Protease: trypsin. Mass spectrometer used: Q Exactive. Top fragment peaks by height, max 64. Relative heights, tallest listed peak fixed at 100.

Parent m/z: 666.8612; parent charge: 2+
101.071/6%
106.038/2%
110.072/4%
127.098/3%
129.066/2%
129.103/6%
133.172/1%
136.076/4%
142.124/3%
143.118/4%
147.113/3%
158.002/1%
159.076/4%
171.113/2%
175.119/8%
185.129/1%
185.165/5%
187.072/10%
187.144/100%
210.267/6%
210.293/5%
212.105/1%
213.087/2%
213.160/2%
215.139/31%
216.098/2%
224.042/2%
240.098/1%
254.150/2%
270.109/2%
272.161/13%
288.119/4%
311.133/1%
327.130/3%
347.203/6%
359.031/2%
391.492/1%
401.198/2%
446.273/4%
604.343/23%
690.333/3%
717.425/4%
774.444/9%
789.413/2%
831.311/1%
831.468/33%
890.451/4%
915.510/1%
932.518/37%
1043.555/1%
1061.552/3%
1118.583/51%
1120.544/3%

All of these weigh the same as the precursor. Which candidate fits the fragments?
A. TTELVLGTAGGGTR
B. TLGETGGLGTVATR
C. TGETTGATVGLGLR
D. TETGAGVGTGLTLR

(B)

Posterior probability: 99%
Interpreted peaks: 175.12 -> y1 | 347.20 -> y3 | 446.27 -> y4 | 604.34 -> y6 | 717.43 -> y7 | 774.44 -> y8 | 831.47 -> y9 | 932.52 -> y10 | 1061.55 -> y11 | 1118.58 -> y12 | 215.14 -> b2 | 272.16 -> b3 | 401.20 -> b4 | 1043.56 -> y11-H2O | 254.15 -> b3-H2O | 187.14 -> a2 | 143.12 -> int. LG-CO | 159.08 -> int. TG | 171.11 -> int. LG | 187.07 -> int. GE | 216.10 -> int. TGG | 270.11 -> int. GET-H2O | 288.12 -> int. GET